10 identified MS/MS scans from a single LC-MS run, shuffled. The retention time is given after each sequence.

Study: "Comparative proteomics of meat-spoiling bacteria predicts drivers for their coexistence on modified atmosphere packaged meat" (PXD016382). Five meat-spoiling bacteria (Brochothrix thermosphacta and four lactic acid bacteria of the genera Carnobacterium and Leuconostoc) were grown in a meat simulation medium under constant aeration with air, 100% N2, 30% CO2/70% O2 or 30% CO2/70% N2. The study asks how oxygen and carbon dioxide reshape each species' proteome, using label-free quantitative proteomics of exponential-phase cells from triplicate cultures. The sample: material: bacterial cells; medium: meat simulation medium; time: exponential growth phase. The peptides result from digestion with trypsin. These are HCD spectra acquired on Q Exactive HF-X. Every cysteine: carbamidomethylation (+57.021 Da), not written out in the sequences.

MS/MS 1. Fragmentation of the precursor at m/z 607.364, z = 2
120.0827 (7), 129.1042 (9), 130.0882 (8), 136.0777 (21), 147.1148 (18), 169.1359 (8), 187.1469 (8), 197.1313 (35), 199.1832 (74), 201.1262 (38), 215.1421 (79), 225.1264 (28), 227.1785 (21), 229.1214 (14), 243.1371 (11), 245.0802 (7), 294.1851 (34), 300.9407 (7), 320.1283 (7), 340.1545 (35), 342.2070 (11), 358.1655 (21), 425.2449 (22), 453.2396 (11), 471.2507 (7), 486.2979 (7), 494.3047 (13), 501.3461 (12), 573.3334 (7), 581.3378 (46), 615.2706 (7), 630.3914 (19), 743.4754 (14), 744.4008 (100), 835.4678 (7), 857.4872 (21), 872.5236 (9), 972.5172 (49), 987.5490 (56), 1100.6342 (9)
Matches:
1. LLDEIEGALLK, confident, 99%
Peak labels: y(1)-H2O at 129.1042; y(1)-NH3 at 130.0882; y(1) at 147.1148; a(2) at 199.1832; b(2) at 227.1785; b(3) at 342.2070; b(4)-H2O at 453.2396; b(4) at 471.2507; y(5) at 501.3461; y(6) at 630.3914; y(7) at 743.4754; y(8) at 872.5236; y(9) at 987.5490; y(10) at 1100.6342
Probably mixed in: ELDIYSSIFK/2 at m/z 607.83, with b(2) at 243.1371; y(2) at 294.1851; b(3) at 358.1655; y(4) at 494.3047; y(5) at 581.3378; y(6) at 744.4008; y(7) at 857.4872; y(8) at 972.5172
Recorded at 58.0 min

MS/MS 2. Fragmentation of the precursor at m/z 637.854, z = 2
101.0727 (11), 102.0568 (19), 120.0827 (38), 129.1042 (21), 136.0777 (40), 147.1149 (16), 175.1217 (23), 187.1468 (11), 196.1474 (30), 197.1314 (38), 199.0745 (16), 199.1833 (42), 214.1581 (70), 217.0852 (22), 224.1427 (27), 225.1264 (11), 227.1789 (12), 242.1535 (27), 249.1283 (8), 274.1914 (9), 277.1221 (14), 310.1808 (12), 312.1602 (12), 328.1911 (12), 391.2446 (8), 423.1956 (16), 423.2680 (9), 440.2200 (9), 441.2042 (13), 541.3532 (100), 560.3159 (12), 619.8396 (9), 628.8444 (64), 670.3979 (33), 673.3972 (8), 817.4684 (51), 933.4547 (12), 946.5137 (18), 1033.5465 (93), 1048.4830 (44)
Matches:
1. QLSEFEPAVVR, probable, 90%
Peak labels: a(1) at 101.0727; imm(E) at 102.0568; imm(F) at 120.0827; y(1) at 175.1217; internal-SE-H2O at 199.0745; a(2) at 214.1581; internal-SE at 217.0852; b(2)-H2O at 224.1427; b(2)-NH3 at 225.1264; b(2) at 242.1535; internal-EF-CO at 249.1283; y(2) at 274.1914; internal-EF at 277.1221; b(3)-NH3 at 312.1602; b(4)-H2O at 440.2200; b(4)-NH3 at 441.2042; y(5) at 541.3532; precursor-H2O 2+ at 628.8444; y(6) at 670.3979; y(7) at 817.4684; y(8) at 946.5137; y(9) at 1033.5465
Recorded at 45.7 min

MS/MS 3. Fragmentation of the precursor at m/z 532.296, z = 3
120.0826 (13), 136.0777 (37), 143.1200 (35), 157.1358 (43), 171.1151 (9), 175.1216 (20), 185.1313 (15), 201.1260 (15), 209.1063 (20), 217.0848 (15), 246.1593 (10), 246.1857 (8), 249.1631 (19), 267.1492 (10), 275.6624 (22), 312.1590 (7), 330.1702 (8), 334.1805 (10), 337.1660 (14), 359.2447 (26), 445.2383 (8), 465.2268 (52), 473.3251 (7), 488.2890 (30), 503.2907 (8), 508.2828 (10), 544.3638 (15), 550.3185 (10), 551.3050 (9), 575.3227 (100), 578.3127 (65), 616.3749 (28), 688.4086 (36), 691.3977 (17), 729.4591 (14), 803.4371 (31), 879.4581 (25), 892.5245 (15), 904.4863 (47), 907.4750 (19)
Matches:
1. AHQQILTDLSELAR, confident, 99%
Peak labels: internal-LA-CO at 157.1358; y(1) at 175.1216; internal-LA at 185.1313; internal-LS at 201.1260; b(2) at 209.1063; internal-TD at 217.0848; y(2) at 246.1593; internal-LTD-H2O at 312.1590; internal-LTD at 330.1702; b(3) at 337.1660; y(3) at 359.2447; b(8)-H2O 2+ at 445.2383; b(4) at 465.2268; y(4) at 488.2890; a(5) at 550.3185; y(5) at 575.3227; b(5) at 578.3127; y(6) at 688.4086; b(6) at 691.3977; y(7) at 803.4371; y(8) at 904.4863; b(8) at 907.4750
Recorded at 52.2 min

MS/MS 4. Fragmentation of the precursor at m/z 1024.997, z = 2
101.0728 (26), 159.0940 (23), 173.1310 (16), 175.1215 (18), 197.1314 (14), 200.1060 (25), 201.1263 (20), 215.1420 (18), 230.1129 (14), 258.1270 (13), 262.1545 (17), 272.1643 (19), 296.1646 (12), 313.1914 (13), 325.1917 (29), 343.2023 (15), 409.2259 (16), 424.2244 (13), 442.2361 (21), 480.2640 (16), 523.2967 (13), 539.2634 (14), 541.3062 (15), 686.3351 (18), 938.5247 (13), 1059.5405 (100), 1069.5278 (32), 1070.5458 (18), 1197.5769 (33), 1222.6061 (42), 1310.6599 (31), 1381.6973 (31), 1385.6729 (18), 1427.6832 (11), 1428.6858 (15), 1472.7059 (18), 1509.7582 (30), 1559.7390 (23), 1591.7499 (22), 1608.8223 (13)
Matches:
1. ITQFSSYYPYLFNYSR, probable, 90%
Peak labels: imm(Q) at 101.0728; y(1) at 175.1215; b(2)-H2O at 197.1314; b(2) at 215.1420; y(2) at 262.1545; b(3)-H2O at 325.1917; b(3) at 343.2023; y(4) at 539.2634; y(5) at 686.3351; y(8) at 1059.5405; y(9) at 1222.6061; y(10) at 1385.6729; y(11) at 1472.7059; y(12) at 1559.7390
Probably mixed in: EIAQVQALQTDELMAFSR/2 at m/z 1025.53, with y(3) at 409.2259; b(4) at 442.2361; y(4) at 480.2640; b(5) at 541.3062; y(10) at 1197.5769; y(11) at 1310.6599; y(12) at 1381.6973; y(13) at 1509.7582; y(14) at 1608.8223
Recorded at 58.8 min

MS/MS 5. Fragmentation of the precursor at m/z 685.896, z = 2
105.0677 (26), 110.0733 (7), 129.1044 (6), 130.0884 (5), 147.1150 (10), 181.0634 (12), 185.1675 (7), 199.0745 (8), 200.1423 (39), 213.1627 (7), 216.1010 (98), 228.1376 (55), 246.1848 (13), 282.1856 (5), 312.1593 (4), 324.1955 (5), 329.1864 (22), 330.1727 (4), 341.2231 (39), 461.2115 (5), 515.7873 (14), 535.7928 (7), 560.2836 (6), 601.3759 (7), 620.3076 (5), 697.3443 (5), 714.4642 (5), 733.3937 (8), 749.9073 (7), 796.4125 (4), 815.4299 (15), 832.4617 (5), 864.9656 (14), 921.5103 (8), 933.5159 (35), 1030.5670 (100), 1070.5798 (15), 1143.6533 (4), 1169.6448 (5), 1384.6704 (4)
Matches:
1. NLIPTVIEQTSR, confident, 99%
Peak labels: internal-VI-CO at 185.1675; a(2) at 200.1423; internal-VI at 213.1627; b(2) at 228.1376; b(3)-NH3 at 324.1955; b(3) at 341.2231; y(9) 2+ at 515.7873; y(5) at 620.3076; y(6) at 733.3937; y(7)-NH3 at 815.4299; y(7) at 832.4617; y(8) at 933.5159; y(9) at 1030.5670; y(10) at 1143.6533
Recorded at 50.8 min

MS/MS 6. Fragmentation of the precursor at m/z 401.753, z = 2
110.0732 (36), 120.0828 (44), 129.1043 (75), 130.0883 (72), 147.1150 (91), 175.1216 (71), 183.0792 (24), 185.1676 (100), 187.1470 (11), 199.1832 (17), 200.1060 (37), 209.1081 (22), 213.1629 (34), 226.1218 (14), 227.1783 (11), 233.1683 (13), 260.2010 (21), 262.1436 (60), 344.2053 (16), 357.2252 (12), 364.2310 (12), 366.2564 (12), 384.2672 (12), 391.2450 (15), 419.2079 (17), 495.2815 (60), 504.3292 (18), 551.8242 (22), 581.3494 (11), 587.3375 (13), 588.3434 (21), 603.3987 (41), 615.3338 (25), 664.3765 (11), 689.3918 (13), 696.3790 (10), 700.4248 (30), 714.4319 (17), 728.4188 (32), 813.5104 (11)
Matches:
1. AQVLMLK, confident, 99%
Peak labels: y(1)-H2O at 129.1043; y(1)-NH3 at 130.0883; y(1) at 147.1150; b(2)-NH3 at 183.0792; b(2) at 200.1060; y(2) at 260.2010; internal-VLM at 344.2053; y(3) at 391.2450; y(4) at 504.3292; y(5) at 603.3987; y(6)-NH3 at 714.4319
Recorded at 41.8 min

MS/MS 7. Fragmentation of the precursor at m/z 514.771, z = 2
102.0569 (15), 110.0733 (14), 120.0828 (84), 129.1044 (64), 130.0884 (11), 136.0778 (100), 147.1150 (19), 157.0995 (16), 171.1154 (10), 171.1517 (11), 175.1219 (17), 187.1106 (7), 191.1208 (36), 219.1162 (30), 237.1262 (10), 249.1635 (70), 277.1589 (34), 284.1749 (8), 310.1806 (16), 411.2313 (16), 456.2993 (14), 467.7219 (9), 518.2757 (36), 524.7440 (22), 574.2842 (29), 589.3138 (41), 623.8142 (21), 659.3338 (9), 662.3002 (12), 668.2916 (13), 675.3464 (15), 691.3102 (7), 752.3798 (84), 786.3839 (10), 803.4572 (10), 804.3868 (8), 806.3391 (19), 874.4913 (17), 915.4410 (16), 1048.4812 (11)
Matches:
1. IYYAGSAQR, confident, 99%
Peak labels: imm(Y) at 136.0778; y(1) at 175.1219; a(2) at 249.1635; b(2) at 277.1589; y(5) at 518.2757; y(6) at 589.3138; y(7) at 752.3798; y(8) at 915.4410
Probably mixed in: VMHENGAETYTYK/3 at m/z 514.91, with y(1) at 147.1150; y(2) at 310.1806; y(3) at 411.2313; b(6) at 668.2916; y(5) at 675.3464; y(6) at 804.3868
Recorded at 29.2 min

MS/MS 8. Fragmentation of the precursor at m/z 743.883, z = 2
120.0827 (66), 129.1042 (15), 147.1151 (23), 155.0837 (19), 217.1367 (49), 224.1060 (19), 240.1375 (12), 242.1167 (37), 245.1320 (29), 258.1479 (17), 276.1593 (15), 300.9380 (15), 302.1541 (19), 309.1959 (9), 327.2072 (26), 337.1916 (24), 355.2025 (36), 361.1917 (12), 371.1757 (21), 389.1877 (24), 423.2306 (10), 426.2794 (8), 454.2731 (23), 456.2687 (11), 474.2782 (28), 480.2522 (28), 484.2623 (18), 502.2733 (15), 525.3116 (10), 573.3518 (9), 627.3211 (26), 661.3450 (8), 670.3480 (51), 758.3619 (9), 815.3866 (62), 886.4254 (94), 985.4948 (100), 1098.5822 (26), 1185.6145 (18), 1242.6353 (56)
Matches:
1. FPGSIVAGMFGFEK, confident, 99%
Peak labels: imm(F) at 120.0827; y(1)-H2O at 129.1042; y(1) at 147.1151; internal-PG at 155.0837; a(2) at 217.1367; internal-PGS-H2O at 224.1060; internal-PGS at 242.1167; b(2) at 245.1320; y(2)-H2O at 258.1479; y(2) at 276.1593; b(3) at 302.1541; internal-PGSI at 355.2025; a(4) at 361.1917; b(4)-H2O at 371.1757; b(4) at 389.1877; y(3) at 423.2306; internal-PGSIV at 454.2731; a(5) at 474.2782; y(4) at 480.2522; b(5)-H2O at 484.2623; b(5) at 502.2733; internal-PGSIVA at 525.3116; y(5) at 627.3211; y(13)-H2O 2+ at 661.3450; y(13) 2+ at 670.3480; y(6) at 758.3619; y(7) at 815.3866; y(8) at 886.4254; y(9) at 985.4948; y(10) at 1098.5822; y(11) at 1185.6145; y(12) at 1242.6353
Recorded at 62.5 min

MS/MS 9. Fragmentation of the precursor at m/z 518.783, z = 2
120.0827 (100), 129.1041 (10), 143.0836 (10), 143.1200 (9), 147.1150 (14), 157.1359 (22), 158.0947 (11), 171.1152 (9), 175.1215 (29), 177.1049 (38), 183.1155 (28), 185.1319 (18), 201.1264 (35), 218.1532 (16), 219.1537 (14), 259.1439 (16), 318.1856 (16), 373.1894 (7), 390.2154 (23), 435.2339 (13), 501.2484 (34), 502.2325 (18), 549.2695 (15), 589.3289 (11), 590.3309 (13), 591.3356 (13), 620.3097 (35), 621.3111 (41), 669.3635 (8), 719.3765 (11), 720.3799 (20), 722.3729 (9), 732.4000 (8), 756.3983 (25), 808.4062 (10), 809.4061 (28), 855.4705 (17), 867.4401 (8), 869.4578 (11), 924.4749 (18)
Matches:
1. LGFVATSGER, confident, 99%
Peak labels: imm(F) at 120.0827; a(2) at 143.1200; y(1)-NH3 at 158.0947; b(2) at 171.1152; y(1) at 175.1215; b(3) at 318.1856; y(5) at 549.2695; y(6) at 620.3097; y(7) at 719.3765
Recorded at 38.8 min

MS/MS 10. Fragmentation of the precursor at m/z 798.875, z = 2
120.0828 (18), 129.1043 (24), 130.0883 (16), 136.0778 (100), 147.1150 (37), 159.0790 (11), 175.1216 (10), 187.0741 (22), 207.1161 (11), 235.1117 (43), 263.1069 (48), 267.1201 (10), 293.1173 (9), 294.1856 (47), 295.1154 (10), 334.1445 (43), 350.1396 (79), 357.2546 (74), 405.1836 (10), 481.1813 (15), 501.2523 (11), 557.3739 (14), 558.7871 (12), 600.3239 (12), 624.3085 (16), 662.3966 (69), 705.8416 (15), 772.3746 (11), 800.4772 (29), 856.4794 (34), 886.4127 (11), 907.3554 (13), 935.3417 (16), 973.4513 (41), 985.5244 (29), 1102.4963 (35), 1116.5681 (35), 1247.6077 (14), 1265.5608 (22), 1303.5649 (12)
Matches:
1. GEYMMEGHPSAIFK, confident, 99%
Peak labels: imm(F) at 120.0828; y(1)-H2O at 129.1043; y(1)-NH3 at 130.0883; imm(Y) at 136.0778; y(1) at 147.1150; a(2) at 159.0790; b(2) at 187.0741; internal-YM-CO at 267.1201; internal-EY at 293.1173; y(2) at 294.1856; internal-YM at 295.1154; b(3) at 350.1396; b(4) at 481.1813; y(10) 2+ at 558.7871; y(11) 2+ at 624.3085; y(6) at 662.3966; y(12) 2+ at 705.8416; y(8) at 856.4794; y(9) at 985.5244; y(10) at 1116.5681; y(11) at 1247.6077; b(12) at 1303.5649
Recorded at 43.7 min